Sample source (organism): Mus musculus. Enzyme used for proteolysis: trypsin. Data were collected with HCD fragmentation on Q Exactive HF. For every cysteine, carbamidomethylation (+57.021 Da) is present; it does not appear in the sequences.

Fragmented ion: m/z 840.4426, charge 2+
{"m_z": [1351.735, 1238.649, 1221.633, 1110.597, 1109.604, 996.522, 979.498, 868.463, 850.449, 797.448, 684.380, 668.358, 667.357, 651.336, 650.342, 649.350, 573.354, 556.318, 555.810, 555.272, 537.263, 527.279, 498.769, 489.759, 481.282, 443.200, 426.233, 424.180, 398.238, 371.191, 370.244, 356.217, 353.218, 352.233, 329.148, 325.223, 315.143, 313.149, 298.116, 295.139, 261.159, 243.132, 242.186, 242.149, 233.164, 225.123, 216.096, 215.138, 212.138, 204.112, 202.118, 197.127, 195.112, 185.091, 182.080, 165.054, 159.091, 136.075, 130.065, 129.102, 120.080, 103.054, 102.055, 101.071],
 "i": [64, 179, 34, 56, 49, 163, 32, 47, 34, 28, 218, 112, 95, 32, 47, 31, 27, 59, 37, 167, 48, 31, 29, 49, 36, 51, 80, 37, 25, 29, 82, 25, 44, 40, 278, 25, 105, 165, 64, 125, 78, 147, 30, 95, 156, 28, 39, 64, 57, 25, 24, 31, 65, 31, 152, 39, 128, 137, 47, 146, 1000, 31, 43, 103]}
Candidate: KLQWQPSQLELFY
Conf.: 99%
Competing matches: nothing close
Elemental formula: C81H118N18O21
Calculated mass: 1678.8719 Da
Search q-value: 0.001
Organism: Mus musculus
Precursor neutral mass: 1678.871 Da
Stretches of unproven order: K1-L2, P6-S7
Identified fragments:
101.071	immonium Q
102.055	immonium E
120.080	immonium F
136.075	immonium Y
159.091	immonium W
182.080	y1
185.091	internal-PS
215.138	internal-LE-CO
216.096	internal-SQ
225.123	internal-LE-H2O
233.164	internal-LF-CO
242.149	internal-LQ
242.186	b2
243.132	internal-LE
261.159	internal-LF
295.139	internal-QPS-H2O
313.149	internal-QPS
315.143	internal-QW
329.148	y2
352.233	b3-H2O
353.218	b3-NH3
356.217	internal-LEL
370.244	b3
371.191	internal-QLE
426.233	internal-PSQL
443.200	internal-QWQ
489.759	b8-H2O²⁺
498.769	b8²⁺
555.272	internal-PSQLE
556.318	b4
667.357	b5-NH3
668.358	internal-PSQLEL
684.380	b5
850.449	b7-H2O
868.463	b7
979.498	b8-NH3
996.522	b8
1109.604	b9
1238.649	b10
1351.735	b11